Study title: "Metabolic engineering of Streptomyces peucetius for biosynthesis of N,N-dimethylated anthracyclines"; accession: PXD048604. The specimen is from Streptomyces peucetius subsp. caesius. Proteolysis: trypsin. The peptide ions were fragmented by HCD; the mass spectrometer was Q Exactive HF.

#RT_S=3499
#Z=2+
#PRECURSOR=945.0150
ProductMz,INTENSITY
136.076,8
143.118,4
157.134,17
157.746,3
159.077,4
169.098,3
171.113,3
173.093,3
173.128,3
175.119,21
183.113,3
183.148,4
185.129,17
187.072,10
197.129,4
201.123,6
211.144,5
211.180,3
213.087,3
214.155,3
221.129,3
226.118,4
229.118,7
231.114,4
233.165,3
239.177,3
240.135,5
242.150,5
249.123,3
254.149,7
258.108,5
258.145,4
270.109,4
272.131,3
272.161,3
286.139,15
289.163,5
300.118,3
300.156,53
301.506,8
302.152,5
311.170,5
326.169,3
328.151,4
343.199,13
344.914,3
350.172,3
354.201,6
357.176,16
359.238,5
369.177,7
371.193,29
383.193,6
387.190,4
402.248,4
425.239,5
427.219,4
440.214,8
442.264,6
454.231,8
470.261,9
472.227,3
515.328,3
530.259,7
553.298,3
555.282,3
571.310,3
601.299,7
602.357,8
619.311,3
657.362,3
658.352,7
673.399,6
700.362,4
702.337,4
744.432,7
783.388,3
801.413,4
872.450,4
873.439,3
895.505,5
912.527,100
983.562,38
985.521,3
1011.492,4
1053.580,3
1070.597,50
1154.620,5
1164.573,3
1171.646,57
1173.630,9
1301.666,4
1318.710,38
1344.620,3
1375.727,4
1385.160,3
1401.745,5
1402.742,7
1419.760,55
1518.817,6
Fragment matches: 175.119 y(1) +R, 289.163 y(2) +N, 402.248 y(3) +L, 515.328 y(4) +L, 602.357 y(5) +S, 673.399 y(6) +A, 744.432 y(7) +A, 912.527 y(9) +PA, 983.562 y(10) +A, 1070.597 y(11) +S, 1171.646 y(12) +T, 1318.710 y(13) +F, 1419.760 y(14) +T, 1518.817 y(15) +V, 185.129 b(2) +AL, 300.156 b(3) +D, 371.193 b(4) +A, 470.261 b(5) +V, 571.310 b(6) +T, 895.505 y(9)-NH3, 1053.580 y(11)-NH3, 1154.620 y(12)-NH3, 1401.745 y(14)-H2O, 1402.742 y(14)-NH3, 553.298 b(6)-H2O, 700.362 b(7)-H2O, 801.413 b(8)-H2O, 157.134 a(2), 272.161 a(3), 343.199 a(4), 442.264 a(5), 143.118 AV-CO internal, 159.077 SA internal, 169.098 AP internal, 171.113 AV internal, 173.128 VT-CO internal, 183.113 VT-H2O internal, 187.072 DA internal, 201.123 VT internal, 221.129 TF-CO internal, 229.118 LD internal, 231.114 TF-H2O internal, 240.135 APA internal, 249.123 TF internal, 286.139 DAV internal, 311.170 APAA internal, 350.172 TFT internal, 357.176 TSAP internal, 387.190 DAVT internal
Top hit: ALDAVTFTSAPAAASLLNR (almost certain)
Mods: none
Molecular formula: C83H137N23O27
Monoisotopic mass: 1888.0054 Da
Intensity explained: 75%
Measured neutral mass: 1888.015 Da
Residues the ladder does not order: A1-L2, P11-A12